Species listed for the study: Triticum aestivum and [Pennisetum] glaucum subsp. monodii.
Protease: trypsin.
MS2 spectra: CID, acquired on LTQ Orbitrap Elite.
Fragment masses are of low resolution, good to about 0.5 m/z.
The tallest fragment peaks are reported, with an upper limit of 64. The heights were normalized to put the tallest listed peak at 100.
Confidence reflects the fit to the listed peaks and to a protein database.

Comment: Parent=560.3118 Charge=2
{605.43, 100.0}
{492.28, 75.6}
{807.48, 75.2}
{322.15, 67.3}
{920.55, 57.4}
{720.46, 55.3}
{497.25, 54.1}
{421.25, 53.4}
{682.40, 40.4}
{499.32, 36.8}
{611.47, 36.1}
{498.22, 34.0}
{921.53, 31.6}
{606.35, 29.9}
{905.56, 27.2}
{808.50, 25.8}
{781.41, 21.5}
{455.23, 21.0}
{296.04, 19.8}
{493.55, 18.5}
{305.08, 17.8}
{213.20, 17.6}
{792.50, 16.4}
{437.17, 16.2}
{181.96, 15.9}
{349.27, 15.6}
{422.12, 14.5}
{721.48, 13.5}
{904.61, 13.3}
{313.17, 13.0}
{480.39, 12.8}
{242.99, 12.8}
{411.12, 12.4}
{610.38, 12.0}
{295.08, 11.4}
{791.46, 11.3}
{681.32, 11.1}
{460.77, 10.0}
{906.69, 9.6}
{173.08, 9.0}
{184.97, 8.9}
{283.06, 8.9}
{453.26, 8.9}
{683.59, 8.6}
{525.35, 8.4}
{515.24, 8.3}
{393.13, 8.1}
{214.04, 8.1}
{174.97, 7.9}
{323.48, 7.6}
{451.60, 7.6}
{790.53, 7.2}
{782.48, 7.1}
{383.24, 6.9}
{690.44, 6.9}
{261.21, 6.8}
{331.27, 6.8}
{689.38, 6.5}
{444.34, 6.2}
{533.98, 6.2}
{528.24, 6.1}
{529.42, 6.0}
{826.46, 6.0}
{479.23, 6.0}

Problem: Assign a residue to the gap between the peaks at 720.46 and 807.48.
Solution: The gap comes to 87.02. The residue that fits is serine (S), residue mass 87.03.

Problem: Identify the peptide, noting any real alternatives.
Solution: QALSDLAVFR - 99%

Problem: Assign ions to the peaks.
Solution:
y5: 605.43
y4: 492.28
y7: 807.48
y2: 322.15
y8: 920.55
y6: 720.46
b5-H2O: 497.25
y3: 421.25
b7-NH3: 682.40
y8+i: 921.53
y5+i: 606.35
y7+i: 808.50
b8-NH3: 781.41
y3+i: 422.12
y6+i: 721.48
b3: 313.17
b6-H2O: 610.38
b7-H2O: 681.32
y8^2: 460.77
b7-NH3+i: 683.59
b5: 515.24
y7-NH3: 790.53
b8-NH3+i: 782.48
b4-NH3: 383.24

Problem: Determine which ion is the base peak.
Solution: The peak at m/z 605.43 is assigned to y5, which represents the last 5 residues (LAVFR), charge 1+.

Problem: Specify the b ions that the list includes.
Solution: b3 and b5.

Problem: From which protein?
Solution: Serine carboxypeptidase S28 family protein (CFC21_011511, A0A9R1IVV7, Triticum aestivum), residues 150 to 159; number of other genes with the same peptide: 4.